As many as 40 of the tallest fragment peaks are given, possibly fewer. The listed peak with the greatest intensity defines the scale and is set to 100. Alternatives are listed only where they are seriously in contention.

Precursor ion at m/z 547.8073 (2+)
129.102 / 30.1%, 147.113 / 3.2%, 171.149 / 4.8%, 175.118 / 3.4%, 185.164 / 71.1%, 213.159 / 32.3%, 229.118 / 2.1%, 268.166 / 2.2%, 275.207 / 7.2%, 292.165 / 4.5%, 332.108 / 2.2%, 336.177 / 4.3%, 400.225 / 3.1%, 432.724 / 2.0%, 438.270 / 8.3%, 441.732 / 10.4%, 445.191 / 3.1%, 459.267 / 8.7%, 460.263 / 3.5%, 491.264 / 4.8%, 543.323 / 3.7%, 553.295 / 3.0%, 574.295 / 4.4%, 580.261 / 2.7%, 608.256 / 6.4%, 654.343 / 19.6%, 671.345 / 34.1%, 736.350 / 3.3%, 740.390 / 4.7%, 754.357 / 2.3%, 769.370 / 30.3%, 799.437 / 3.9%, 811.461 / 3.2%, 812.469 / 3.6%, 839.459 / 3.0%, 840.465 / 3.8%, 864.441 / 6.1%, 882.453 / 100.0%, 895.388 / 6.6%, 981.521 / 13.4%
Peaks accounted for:
y1 +K 147.11
y2 +K 275.21
y3 +Y 438.27
y4 +D 553.30
y5 +T 654.34
y6 +D 769.37
y7 +L 882.45
y7²⁺ 441.73
y8 +V 981.52
y8²⁺ 491.26
b2 +LV 213.16
y1-H2O 129.10
y7-H2O 864.44
y7-H2O²⁺ 432.72
a2 185.16
LD internal 229.12
YK internal 292.17
DTD internal 332.11
LDTD internal 445.19
Peptide call: LVLDTDYKK (0.99)
Mods: none
Elemental formula: C50H83N11O16
Monoisotopic mass: 1093.6019 Da
Precursor mass error: -1.7 ppm
Share of listed intensity explained: 75%
Cleavages seen: 8 of 8
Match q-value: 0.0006
From protein: Beta-lactoglobulin (LGB, P02754)
Residues: 109-117
Residues whose order the peaks leave open: none

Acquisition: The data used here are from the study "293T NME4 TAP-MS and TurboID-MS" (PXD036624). Sample from Homo sapiens. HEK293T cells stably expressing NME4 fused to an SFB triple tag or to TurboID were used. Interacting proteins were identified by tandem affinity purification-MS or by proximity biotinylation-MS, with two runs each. Sample conditions: strain: HEK293T; material: cells; treatment: bait: NME4. Digest: trypsin. Setup: Q Exactive HF, HCD.